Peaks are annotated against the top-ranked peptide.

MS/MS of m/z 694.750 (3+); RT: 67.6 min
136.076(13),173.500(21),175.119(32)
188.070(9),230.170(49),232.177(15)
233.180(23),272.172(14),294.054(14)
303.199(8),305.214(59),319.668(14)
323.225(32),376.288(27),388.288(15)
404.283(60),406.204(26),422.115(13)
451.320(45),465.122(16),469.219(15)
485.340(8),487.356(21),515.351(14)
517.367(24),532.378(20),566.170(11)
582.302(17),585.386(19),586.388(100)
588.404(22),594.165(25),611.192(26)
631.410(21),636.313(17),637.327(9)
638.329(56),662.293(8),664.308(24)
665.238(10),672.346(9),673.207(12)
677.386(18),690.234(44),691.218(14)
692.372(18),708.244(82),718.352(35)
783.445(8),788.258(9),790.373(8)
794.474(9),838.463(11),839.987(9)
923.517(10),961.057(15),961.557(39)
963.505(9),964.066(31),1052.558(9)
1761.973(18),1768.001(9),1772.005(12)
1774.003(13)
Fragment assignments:
- 451.320: y1 +K(tmtpro)
- 783.445: y7++
- 839.987: y8++ +I
- 404.283: b1 +(tmtpro)-V
- 517.367: b2 +I
- 631.410: b3 +N
- 794.474: b4 +Y
- 923.517: b5 +E
- 1052.558: b6 +E
- 376.288: a1
- 136.076: Y immonium
- 305.214: whole tag
Candidate sequences:
1) (tmtpro)-VINYEEFK(tmtpro)K(tmtpro) - 99%
Intensity explained: 21%; Backbone bonds with an ion: 7 of 8; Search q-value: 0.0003; Taxon: Rattus norvegicus; Precursor neutral mass: 2081.228 Da; Order not shown by the fragments: F7-K8

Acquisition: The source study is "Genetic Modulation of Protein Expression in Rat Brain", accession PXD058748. The sample material stems from Rattus norvegicus. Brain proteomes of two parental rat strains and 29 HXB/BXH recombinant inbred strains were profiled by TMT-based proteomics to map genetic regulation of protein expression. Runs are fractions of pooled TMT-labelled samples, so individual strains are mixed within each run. Conditions of this sample: material: whole brain. Enzyme used for proteolysis: trypsin. Instrument used: Orbitrap Fusion. Fragmentation used: HCD.